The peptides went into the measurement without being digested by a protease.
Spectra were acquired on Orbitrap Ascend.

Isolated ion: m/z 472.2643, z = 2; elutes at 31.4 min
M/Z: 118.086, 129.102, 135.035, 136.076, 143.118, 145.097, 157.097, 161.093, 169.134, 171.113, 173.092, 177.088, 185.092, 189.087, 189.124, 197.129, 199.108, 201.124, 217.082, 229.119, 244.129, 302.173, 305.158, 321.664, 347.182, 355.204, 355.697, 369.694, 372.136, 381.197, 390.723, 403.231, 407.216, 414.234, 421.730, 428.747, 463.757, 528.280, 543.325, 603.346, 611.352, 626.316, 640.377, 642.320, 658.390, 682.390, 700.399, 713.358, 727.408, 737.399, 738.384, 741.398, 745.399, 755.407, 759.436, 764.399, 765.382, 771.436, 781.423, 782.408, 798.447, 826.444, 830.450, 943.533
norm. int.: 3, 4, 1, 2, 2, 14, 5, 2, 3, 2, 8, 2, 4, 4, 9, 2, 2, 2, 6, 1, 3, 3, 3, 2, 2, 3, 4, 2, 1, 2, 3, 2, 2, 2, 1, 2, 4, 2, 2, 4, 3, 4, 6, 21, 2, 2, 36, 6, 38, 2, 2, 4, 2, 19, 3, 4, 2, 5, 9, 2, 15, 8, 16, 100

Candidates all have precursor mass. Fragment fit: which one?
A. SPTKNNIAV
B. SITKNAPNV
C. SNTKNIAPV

A, that is, SPTKNNIAV. Series b and y, matched ions: 12 for A, 5 for B and 3 for C.

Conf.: 0.99
Assignments:
118.086 → y1
157.097 → a2
171.113 → y2-H2O
185.092 → b2
189.124 → y2
199.108 → b4-NH3++
321.664 → b6++
369.694 → b7-NH3++
414.234 → b4
428.747 → y8++
463.757 → precursor-NH3++
528.280 → b5
642.320 → b6
658.390 → y6
727.408 → a7
737.399 → b7-H2O
738.384 → b7-NH3
755.407 → b7
759.436 → y7
798.447 → a8
826.444 → b8